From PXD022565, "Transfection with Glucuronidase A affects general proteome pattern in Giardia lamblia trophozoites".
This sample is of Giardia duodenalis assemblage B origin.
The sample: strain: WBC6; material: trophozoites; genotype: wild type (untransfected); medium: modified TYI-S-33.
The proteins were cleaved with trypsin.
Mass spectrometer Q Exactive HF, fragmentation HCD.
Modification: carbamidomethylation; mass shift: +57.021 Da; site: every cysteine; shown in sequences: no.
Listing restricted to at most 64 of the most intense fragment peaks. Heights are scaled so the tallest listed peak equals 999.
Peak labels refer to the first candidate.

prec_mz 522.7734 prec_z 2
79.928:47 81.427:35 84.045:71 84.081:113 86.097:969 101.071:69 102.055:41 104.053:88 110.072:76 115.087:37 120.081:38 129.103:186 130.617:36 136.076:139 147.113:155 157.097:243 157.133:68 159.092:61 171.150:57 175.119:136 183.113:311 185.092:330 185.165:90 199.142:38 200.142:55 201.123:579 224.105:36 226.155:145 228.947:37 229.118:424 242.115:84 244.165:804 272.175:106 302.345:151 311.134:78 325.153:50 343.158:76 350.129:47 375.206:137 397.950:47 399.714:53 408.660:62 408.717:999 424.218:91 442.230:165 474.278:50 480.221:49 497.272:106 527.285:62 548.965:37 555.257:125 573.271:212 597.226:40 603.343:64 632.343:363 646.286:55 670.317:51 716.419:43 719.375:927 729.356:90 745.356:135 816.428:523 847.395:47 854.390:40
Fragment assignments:
mz,ion
147.11,y1+
244.17,y2+
375.21,y3+
474.28,y4+
632.34,y6+
719.38,y7+
816.43,y8+
408.72,y8++
229.12,b2+
129.10,y1-H2O+
226.16,y2-H2O+
399.71,y8-H2O++
201.12,a2+
157.10,internal PS-CO
185.09,internal PS
224.11,internal PSG-H2O
242.12,internal PSG
343.16,internal PSGT
442.23,internal PSGTV
573.27,internal PSGTVM
84.08,imm. K-NH3
86.10,imm. L/I
104.05,imm. M
Best match: LDPSGTVMPK, 0.99
Chemical formula: C45H77N11O15S; Theoretical neutral mass: 1043.5321 Da; Intensity explained: 72%; Precursor neutral mass: 1043.532 Da